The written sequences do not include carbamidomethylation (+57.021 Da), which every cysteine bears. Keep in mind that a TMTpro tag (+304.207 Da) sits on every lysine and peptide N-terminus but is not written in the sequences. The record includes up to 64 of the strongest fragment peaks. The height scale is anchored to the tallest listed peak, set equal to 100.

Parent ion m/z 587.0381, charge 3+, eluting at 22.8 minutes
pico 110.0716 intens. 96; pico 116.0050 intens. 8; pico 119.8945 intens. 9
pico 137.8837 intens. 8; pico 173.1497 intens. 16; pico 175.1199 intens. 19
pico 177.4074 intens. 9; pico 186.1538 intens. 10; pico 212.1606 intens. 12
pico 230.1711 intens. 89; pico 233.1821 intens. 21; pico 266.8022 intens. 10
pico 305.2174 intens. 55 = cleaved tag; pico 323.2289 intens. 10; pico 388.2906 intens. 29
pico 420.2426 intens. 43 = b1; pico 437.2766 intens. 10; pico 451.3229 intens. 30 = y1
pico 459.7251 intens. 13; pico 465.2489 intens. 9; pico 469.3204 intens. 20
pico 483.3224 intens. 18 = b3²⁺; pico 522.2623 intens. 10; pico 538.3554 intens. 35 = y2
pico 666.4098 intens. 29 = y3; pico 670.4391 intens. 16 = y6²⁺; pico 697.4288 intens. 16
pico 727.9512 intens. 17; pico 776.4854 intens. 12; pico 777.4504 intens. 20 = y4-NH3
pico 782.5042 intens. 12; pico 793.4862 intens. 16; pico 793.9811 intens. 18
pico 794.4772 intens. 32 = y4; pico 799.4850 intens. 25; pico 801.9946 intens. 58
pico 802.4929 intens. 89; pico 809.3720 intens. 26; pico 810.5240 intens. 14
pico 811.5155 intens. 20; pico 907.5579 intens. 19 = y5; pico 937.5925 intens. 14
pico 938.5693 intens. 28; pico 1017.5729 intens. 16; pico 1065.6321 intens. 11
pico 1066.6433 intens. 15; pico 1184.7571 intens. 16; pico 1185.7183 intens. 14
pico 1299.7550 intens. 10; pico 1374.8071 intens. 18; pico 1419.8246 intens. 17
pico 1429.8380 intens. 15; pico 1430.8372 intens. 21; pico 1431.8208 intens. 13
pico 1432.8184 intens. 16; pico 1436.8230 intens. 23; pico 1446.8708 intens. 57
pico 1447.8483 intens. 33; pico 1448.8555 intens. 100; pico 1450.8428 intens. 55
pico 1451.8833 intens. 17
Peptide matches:
1. DKIQQSK [near certain, 99%]
Mods: only the fixed ones; Theoretical neutral mass: 1758.0821 Da; Precursor error: +5.9 ppm; From protein: Casein kinase I isoform gamma-3 (Csnk1g3, Q8C4X2); Position in protein: 355-361; Neutral mass: 1758.092 Da; Stretches of unproven order: none

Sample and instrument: Organism(s): Mus musculus. Enzyme: trypsin. Mass spectrometer: Orbitrap Fusion Lumos.